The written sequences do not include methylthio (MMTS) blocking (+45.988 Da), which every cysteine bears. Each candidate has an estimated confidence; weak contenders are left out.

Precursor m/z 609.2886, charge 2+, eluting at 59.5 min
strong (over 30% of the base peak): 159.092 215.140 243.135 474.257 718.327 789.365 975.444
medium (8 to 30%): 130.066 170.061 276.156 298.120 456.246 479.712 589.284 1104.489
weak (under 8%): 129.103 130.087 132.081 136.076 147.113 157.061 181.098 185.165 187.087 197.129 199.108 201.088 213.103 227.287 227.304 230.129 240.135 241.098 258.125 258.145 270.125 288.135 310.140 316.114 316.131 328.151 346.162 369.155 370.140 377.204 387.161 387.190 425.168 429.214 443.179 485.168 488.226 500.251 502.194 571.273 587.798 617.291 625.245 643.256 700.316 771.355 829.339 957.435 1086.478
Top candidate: IEWAEDPTEK
Confidence in the match: near certain
Modifications: none | Precursor error: +1.2 ppm | Explained intensity: 87% | Observed mass: 1216.563 Da | Order not fixed by the main ion series: none
Annotation: 129.103 (y1-H2O), 130.087 (y1-NH3), 147.113 (y1), 159.092 (Imm-W), 181.098 (int(PT-H2O)), 199.108 (int(PT)), 201.088 (int(AE)), 215.140 (a2), 230.129 (int(WA-CO)), 243.135 (b2), 258.125 (int(WA)), 258.145 (y2-H2O), 276.156 (y2), 288.135 (int(EW-CO)), 298.120 (int(EW-H2O)), 310.140 (int(PTE-H2O)), 316.114 (int(AED)), 316.131 (int(EW)), 328.151 (int(PTE)), 377.204 (y3), 429.214 (b3), 443.179 (int(EDPT)), 456.246 (y4-H2O), 474.257 (y4), 479.712 (y8-NH3(2+)), 488.226 (y8(2+)), 500.251 (b4), 502.194 (int(WAED)), 571.273 (y5-H2O), 589.284 (y5), 700.316 (y6-H2O), 718.327 (y6), 771.355 (y7-H2O), 789.365 (y7), 957.435 (y8-H2O), 975.444 (y8), 1086.478 (y9-H2O), 1104.489 (y9)

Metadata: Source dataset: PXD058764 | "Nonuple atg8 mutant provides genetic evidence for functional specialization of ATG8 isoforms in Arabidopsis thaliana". The sample was taken from Arabidopsis thaliana. The sample was digested using trypsin. For these measurements the instrument was Orbitrap Exploris 480 and fragmentation was done by HCD.